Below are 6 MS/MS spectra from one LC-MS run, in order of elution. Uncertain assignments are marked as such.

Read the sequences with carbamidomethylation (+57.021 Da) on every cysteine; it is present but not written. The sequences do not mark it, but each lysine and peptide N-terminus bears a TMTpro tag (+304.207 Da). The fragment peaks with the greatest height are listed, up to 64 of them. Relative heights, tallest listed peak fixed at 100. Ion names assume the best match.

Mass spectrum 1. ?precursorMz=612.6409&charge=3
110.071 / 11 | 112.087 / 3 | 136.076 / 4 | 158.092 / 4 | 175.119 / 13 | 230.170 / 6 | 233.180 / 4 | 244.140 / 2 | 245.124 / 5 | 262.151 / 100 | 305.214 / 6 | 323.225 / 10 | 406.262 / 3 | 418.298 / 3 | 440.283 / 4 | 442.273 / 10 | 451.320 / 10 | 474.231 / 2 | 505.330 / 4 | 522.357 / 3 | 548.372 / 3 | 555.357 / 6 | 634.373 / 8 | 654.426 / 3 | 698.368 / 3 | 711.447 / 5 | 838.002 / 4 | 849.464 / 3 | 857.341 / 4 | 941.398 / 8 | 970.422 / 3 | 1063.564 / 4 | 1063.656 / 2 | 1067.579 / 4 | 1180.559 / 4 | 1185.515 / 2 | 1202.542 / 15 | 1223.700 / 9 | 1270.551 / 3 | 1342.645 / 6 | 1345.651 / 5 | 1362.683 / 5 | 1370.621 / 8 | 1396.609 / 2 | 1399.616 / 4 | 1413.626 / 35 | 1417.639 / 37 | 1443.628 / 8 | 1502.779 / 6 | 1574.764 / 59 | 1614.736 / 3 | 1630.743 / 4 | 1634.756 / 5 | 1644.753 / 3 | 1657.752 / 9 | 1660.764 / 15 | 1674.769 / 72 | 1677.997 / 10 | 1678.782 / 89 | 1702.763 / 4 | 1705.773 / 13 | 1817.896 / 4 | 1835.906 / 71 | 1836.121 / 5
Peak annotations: none made
ID: no peptide assigned

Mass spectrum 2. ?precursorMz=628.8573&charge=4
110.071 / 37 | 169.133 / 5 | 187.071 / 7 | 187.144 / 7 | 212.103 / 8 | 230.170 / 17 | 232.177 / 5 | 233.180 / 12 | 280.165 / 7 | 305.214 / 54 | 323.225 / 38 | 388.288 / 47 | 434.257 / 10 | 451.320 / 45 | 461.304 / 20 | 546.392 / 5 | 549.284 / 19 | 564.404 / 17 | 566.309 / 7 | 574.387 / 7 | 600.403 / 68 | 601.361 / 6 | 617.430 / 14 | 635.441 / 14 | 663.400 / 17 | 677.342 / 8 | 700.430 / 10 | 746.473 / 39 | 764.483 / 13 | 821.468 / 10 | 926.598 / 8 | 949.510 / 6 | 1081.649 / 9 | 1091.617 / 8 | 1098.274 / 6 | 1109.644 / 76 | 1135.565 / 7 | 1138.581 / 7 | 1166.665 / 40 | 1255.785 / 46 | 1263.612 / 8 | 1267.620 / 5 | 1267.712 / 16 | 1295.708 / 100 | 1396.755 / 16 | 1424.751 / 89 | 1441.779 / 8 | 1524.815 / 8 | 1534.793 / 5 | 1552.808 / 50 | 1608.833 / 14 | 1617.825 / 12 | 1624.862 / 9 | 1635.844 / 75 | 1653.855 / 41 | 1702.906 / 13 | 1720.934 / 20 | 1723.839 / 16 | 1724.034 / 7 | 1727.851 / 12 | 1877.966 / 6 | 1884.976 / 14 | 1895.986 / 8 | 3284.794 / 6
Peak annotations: y1 +K = 451.320, y2 +L = 564.404, y3 +A = 635.441, y4 +E = 764.483, b1 +E = 434.257, b2 +D = 549.284, b3 +Q = 677.342, b4 +K = 1109.644, b5 +G = 1166.665, b6 +E = 1295.708, b7 +E = 1424.751, b8 +Q = 1552.808, b9 +T[Dehydrated] = 1635.844, b11 +IE = 1877.966, y2-H2O = 546.392, y3-H2O = 617.430, y4-H2O = 746.473, b8-H2O = 1534.793, b9-H2O = 1617.825, a4 = 1081.649, a6 = 1267.712, a7 = 1396.755, a8 = 1524.815, internal-GE = 187.071, internal-QT[Dehydrated] = 212.103, whole tag = 305.214
ID: EDQKGEEQT[Dehydrated]IEALK
Est. probability: 80%
Runners-up: none found

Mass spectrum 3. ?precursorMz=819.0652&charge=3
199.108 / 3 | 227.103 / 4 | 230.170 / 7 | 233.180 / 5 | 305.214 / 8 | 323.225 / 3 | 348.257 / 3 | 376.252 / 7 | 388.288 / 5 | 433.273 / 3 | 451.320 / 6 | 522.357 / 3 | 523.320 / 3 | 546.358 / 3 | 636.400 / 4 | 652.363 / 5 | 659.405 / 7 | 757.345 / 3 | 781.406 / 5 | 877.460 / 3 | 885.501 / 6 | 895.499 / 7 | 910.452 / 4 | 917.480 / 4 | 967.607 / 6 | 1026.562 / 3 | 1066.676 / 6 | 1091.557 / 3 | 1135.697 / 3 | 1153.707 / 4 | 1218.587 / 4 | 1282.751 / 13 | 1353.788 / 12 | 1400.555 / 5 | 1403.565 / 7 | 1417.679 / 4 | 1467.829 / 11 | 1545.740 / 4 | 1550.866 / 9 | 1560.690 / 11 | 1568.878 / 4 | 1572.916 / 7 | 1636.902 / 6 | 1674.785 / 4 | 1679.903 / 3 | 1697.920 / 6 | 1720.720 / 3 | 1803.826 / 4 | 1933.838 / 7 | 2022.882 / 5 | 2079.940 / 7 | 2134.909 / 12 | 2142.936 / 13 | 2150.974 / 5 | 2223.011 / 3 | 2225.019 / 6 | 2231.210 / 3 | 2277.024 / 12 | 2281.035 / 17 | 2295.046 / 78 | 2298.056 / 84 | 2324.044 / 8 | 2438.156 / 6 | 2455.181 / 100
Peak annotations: y1 +K = 451.320, y2 +A = 522.357, y3 +N = 636.400, y5 +CV = 895.499, y7 +WD[Cation:Na] = 1218.587, y9 +AQ = 1417.679, y10 +Q = 1545.740, y11 +E = 1674.785, y12 +E = 1803.826, y14 +FE = 2079.940, b1 +A = 376.252, b2 +F = 523.320, b3 +E = 652.363, b4 +E = 781.406, b5 +E = 910.452, b10 = 1560.690, b11 +C = 1720.720, b13 +VN = 1933.838, a1 = 348.257, parent = 2455.181, whole tag = 305.214
ID: AFEEEQAQWDCVNAK and a sodium ion in place of a proton (+21.982 Da), position not fixed by the fragments
Est. probability: 90%
Runners-up: none found

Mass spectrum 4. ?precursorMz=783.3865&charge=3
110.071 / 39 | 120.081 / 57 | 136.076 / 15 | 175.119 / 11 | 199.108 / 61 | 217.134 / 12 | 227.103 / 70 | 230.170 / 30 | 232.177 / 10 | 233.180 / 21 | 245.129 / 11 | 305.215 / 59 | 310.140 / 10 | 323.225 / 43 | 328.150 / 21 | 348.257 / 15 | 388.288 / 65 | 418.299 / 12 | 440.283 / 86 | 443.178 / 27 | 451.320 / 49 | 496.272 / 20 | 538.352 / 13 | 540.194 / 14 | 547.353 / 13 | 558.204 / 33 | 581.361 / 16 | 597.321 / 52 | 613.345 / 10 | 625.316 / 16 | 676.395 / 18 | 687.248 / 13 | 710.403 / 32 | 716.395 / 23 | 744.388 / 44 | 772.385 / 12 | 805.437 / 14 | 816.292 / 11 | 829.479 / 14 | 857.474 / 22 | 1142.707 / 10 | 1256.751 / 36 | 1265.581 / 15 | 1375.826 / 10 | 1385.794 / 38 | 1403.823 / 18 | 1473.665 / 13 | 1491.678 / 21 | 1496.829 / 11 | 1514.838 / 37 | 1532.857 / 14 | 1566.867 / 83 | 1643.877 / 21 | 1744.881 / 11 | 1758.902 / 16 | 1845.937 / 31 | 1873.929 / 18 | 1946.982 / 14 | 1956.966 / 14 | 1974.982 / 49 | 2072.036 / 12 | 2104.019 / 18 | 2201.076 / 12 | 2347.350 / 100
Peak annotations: y1 +K = 451.320, y3 +E[Dehydrated]N = 676.395, y4 +E = 805.437, y8 = 1265.581, y10 +PE = 1491.678, b1 +I = 418.299, b2 +Y = 581.361, b3 +E = 710.403, b4 +F = 857.474, y2-H2O = 547.353, y10-H2O = 1473.665, a4 = 829.479, imm. F = 120.081, imm. Y = 136.076, whole tag = 305.215
ID: IYEFPETDDEEE[Dehydrated]NK
Est. probability: 45%
Runners-up: IYEFPETDDEE[Dehydrated]ENK, 5%
The site of the modification is ambiguous.

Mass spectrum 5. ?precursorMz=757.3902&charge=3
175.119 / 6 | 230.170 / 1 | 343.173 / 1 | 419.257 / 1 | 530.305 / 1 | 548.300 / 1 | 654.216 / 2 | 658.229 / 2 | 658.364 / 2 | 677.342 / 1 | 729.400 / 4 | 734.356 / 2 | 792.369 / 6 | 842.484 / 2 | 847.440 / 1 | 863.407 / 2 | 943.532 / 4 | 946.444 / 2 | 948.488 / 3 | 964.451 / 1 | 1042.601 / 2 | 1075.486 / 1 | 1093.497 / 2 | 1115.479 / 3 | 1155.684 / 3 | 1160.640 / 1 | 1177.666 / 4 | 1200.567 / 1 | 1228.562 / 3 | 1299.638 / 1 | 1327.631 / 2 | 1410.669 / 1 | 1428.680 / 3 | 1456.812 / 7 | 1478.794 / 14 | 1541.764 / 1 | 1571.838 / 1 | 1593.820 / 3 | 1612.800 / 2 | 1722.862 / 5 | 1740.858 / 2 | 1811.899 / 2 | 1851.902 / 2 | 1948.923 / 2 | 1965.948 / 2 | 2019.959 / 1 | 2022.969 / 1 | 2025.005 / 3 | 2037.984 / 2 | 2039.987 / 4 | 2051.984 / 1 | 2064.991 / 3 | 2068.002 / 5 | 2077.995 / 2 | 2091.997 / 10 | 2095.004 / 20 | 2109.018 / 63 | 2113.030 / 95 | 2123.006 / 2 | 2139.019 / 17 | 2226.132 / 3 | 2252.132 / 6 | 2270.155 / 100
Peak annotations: y1 +R = 175.119, y5 = 530.305, y6 +Q = 658.364, y7 +A = 729.400, y8 +L = 842.484, y9 +T = 943.532, y10 +V = 1042.601, y11 +L = 1155.684, y14 +ATE[Cation:Na] = 1478.794, y15 +D = 1593.820, y16 +E = 1722.862, y17 +E = 1851.902, b1 +N = 419.257, b2 +E = 548.300, b3 +E = 677.342, b4 +D = 792.369, b5 +A = 863.407, b6 +T = 964.451, b7 +E[Cation:Na] = 1115.479, b8 +L = 1228.562, b9 +V = 1327.631, b10 +T = 1428.680, b11 +L = 1541.764, b12 +A = 1612.800, b13 +Q = 1740.858, b14 +A = 1811.899, b16 +VN = 2025.005, y3-NH3 = 343.173, b6-H2O = 946.444, b10-H2O = 1410.669, a8 = 1200.567, a9 = 1299.638, parent = 2270.155
ID: NEEDATELVTLAQAVNAR + a sodium ion in place of a proton (+21.982 Da) (site open)
Est. probability: 90%
Runners-up: none found

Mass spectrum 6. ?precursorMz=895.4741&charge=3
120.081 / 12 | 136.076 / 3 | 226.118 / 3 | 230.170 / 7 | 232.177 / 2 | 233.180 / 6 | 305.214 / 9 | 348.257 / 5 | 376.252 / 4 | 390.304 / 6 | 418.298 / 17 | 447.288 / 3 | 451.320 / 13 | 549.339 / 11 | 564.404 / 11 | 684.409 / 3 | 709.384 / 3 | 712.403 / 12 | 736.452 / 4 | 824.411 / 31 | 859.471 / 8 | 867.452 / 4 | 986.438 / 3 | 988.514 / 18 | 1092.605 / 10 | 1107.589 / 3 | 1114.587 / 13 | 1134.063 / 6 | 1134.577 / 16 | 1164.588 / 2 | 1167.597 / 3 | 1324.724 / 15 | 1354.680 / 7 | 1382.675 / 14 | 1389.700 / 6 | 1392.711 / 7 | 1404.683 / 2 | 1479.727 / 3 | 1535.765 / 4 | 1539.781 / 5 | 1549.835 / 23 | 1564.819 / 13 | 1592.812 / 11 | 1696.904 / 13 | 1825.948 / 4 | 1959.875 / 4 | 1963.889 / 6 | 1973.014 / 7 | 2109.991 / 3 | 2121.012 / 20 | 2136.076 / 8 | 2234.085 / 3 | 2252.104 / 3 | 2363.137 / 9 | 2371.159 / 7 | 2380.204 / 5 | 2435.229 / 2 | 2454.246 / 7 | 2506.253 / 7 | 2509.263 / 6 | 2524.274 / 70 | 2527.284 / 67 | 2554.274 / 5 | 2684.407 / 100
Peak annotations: none made
ID: unknown

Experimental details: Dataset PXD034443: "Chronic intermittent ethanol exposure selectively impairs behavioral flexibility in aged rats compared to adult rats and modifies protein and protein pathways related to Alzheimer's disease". The analysed material came from Rattus norvegicus. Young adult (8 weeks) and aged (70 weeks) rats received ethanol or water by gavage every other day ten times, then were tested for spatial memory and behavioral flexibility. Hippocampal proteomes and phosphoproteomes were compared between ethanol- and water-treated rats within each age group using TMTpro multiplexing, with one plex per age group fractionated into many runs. Experimental condition: material: hippocampus; time: aged (70 weeks old at start); tmt mix: ethanol gavage and water gavage rats; fraction: 16. Proteolysis was carried out with trypsin. Data were collected on Q Exactive HF.